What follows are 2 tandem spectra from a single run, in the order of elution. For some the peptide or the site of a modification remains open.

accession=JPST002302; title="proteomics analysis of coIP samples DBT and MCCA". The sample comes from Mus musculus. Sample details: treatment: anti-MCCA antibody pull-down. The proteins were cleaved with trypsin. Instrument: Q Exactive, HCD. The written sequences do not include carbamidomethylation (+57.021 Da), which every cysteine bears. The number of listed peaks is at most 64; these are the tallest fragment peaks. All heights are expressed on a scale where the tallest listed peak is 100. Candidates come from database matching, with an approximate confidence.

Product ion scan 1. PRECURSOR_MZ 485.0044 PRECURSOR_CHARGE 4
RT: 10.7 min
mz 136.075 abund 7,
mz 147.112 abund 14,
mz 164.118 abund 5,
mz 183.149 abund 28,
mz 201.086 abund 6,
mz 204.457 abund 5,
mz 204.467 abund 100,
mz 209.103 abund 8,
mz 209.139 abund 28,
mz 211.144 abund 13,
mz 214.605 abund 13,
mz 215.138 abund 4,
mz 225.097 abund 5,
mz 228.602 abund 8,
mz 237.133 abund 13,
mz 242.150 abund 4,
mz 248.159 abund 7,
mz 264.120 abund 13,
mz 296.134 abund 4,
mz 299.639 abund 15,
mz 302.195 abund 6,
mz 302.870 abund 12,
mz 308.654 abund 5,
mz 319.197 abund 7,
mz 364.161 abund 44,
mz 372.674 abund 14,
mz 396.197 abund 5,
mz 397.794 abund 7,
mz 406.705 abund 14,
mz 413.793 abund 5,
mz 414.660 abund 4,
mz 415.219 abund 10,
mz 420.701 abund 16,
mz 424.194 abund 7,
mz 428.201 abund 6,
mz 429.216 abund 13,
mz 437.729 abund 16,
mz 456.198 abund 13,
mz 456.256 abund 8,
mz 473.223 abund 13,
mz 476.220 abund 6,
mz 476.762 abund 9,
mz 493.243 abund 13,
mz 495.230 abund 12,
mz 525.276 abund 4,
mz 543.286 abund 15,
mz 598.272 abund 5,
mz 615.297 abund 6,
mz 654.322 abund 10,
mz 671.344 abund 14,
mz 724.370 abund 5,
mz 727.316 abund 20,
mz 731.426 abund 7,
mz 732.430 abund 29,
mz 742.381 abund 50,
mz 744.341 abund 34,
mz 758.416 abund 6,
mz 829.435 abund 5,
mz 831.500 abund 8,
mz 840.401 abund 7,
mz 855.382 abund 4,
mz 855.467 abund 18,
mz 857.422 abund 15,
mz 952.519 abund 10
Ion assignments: no ion series assigned
Assignment: unknown

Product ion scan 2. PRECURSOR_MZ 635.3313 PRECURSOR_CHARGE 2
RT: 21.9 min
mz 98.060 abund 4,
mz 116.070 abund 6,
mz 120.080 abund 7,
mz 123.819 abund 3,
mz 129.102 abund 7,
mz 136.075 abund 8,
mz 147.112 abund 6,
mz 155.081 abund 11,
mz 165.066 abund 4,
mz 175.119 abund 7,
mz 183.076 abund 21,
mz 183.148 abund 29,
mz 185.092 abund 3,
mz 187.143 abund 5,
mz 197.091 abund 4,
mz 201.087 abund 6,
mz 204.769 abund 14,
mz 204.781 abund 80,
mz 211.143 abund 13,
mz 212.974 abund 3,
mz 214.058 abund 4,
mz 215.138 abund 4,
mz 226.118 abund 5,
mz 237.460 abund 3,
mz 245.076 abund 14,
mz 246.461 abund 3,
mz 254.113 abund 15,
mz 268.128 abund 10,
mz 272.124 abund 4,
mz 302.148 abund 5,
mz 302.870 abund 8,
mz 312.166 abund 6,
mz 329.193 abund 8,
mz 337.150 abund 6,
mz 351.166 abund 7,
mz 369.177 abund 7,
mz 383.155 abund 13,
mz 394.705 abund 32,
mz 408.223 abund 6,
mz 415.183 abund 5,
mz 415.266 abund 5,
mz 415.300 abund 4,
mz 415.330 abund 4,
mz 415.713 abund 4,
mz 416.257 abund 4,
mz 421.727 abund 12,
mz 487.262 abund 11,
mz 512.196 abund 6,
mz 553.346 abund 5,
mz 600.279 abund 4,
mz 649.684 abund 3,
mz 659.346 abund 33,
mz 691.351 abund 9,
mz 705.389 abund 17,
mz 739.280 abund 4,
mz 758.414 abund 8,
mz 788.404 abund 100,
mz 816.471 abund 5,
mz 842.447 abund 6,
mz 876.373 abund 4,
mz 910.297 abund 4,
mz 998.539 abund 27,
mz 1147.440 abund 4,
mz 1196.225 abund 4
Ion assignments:
  120.08 imm(F)
  175.12 y1
  183.08 b2-18
  201.09 b2
  226.12 APG internal
  254.11 b3-18
  272.12 b3
  302.15 PGF internal
  312.17 y3-17
  329.19 y3
  351.17 b4-18
  369.18 b4
  394.71 y8^2
  487.26 y5
  691.35 y7
  788.40 y8
  998.54 y10
Assignment: (ac)-ASAPLPGFSAPGR - probable
Modifications: acetylation on the N-terminus